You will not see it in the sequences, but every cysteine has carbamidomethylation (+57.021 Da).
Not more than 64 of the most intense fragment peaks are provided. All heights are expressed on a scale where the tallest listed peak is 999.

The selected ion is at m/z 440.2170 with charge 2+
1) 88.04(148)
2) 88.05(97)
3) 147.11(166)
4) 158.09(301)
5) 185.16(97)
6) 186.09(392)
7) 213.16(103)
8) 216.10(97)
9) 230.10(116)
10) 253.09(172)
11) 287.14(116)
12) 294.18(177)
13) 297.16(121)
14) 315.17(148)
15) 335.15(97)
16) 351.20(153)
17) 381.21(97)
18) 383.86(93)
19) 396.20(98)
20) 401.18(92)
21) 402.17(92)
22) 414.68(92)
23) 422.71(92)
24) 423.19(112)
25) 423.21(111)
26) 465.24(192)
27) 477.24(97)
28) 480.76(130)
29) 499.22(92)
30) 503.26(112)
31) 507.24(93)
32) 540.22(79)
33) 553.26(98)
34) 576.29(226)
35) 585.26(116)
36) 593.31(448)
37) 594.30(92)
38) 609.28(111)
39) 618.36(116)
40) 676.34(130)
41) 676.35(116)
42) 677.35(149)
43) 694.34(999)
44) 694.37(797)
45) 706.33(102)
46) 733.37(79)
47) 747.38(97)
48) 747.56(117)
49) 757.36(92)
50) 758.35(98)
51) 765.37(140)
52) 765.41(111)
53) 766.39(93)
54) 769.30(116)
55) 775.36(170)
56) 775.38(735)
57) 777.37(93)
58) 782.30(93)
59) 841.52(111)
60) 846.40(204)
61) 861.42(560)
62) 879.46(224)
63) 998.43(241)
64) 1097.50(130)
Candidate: NATQNGFK (very high, 99%)
Mods: none | Chemical formula: C37H58N12O13 | Calculated monoisotopic mass: 878.4246 Da | Error: -5.9 ppm | Explained intensity: 31% | Bonds covered: 6 of 7 | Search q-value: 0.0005 | Measured neutral mass: 878.419 Da
Labelled peaks:
y1 147.11
a2 158.09
b2 186.09
b3 287.14
y2 294.18
y3 351.20
int(TQNG) 401.18
y4 465.24
y5-17 576.29
y5 593.31
y6-18 676.34
y6 694.34
y7-18 747.38

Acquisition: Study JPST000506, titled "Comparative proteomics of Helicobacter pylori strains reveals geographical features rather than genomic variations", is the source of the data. Conditions of this sample: organism: Helicobacter pylori. The sample was digested using trypsin.